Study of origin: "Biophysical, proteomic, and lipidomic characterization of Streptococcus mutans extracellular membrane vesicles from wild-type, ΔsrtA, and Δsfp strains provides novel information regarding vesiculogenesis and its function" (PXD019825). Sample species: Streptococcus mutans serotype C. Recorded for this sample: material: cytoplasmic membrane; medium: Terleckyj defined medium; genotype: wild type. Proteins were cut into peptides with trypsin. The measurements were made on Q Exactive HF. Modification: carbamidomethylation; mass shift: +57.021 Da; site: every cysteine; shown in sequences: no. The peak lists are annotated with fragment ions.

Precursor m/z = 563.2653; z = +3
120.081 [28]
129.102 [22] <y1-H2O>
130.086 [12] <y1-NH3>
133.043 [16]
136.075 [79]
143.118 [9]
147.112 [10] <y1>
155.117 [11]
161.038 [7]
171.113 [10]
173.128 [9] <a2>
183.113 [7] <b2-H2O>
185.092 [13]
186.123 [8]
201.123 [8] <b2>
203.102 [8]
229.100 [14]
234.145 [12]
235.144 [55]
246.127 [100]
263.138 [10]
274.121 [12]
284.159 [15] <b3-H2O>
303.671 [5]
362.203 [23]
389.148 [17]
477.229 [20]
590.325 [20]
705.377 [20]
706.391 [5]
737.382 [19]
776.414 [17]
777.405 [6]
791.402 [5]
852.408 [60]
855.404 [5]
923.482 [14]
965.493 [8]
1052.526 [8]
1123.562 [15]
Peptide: TVTM[Oxidation]DKLTSDASQM[Oxidation]K [60%]
Precursor neutral mass: 1686.774 Da